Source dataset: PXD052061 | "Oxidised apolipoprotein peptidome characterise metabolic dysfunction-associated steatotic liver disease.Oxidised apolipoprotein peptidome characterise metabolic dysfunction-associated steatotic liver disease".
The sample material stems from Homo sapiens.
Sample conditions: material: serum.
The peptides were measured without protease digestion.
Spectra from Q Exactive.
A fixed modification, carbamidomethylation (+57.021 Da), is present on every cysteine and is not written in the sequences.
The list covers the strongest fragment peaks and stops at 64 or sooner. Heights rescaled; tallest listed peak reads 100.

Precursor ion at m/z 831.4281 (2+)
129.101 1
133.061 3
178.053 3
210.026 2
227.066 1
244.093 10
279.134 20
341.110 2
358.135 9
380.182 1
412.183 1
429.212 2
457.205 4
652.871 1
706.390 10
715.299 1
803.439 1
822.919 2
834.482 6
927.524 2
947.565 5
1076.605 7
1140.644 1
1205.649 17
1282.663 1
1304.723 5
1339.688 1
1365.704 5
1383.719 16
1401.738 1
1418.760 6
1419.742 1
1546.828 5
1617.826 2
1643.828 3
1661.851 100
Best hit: DQNVEELKGRLTPY, 99%
Elemental formula: C72H116N20O25
Theoretical neutral mass: 1660.8420 Da
Mass error: -0.2 ppm
Explained intensity: 92%
Protein: Apolipoprotein A-IV (APOA4, P06727)
Protein positions: 191-204
Organism: Homo sapiens
Order taken from the database: G9-L11, P13-Y14
Matched peaks: 227.066 [b2-NH3] | 244.093 [b2] | 279.134 [y2] | 341.110 [b3-NH3] | 358.135 [b3] | 380.182 [y3] | 429.212 [a4] | 457.205 [b4] | 652.871 [y11++] | 706.390 [y6] | 715.299 [b6] | 822.919 [p-NH3++] | 834.482 [y7] | 947.565 [y8] | 1076.605 [y9] | 1205.649 [y10] | 1282.663 [b11] | 1304.723 [y11] | 1365.704 [b12-H2O] | 1383.719 [b12] | 1401.738 [y12-NH3] | 1418.760 [y12] | 1546.828 [y13] | 1661.851 [p]